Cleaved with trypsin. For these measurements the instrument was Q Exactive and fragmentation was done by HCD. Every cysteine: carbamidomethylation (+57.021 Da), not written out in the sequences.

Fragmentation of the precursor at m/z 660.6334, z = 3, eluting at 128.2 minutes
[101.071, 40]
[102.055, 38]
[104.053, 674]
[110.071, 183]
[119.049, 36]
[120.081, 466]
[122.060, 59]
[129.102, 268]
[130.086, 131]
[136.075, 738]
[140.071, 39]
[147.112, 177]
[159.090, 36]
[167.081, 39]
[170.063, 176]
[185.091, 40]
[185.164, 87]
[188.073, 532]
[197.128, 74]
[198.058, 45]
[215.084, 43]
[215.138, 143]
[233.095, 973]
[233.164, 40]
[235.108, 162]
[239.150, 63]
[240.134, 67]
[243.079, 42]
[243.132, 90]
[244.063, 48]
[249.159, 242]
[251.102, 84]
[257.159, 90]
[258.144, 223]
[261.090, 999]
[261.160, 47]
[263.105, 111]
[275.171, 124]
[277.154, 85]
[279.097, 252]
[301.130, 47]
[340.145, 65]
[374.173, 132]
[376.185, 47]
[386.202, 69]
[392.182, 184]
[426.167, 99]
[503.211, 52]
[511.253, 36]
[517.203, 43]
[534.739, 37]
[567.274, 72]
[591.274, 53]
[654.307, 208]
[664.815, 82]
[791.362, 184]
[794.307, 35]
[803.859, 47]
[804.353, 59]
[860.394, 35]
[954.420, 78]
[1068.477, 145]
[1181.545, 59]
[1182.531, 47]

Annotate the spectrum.
147.112 → y1 +K
275.171 → y2 +Q
567.274 → y4 +YE
654.307 → y5 +S
791.362 → y6 +H
954.420 → y7 +Y
1068.477 → y8 +N
534.739 → y8^2
1181.545 → y9 +L
591.274 → y9^2
664.815 → y10^2 +F
803.859 → y12^2 +YD
860.394 → y13^2 +L
261.090 → b2 +ME
374.173 → b3 +L
129.102 → y1-H2O
130.086 → y1-NH3
257.159 → y2-H2O
258.144 → y2-NH3
386.202 → y3-H2O
243.079 → b2-H2O
233.095 → a2
215.138 → int(EL-CO)
233.164 → int(FL-CO)
243.132 → int(EL)
249.159 → int(LY-CO)
251.102 → int(SY)
261.160 → int(FL)
277.154 → int(LY)
279.097 → int(YD)
301.130 → int(YH)
376.185 → int(DFL)
392.182 → int(LYD)
426.167 → int(YDF)
517.203 → int(HSYE)
101.071 → imm(Q)
102.055 → imm(E)
104.053 → imm(M)
110.071 → imm(H)
120.081 → imm(F)
136.075 → imm(Y)

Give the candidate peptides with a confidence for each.
MELYDFLNYHSYEQK
Probability: 99%
Not ruled out: none in contention

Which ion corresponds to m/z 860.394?
The peak at m/z 860.394 belongs to y13^2, i.e. the last 13 residues (LYDFLNYHSYEQK), charge 2+.

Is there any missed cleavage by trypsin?
The peptide contains none.

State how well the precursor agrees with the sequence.
theoretical_mz=660.6330; error=+0.6 ppm.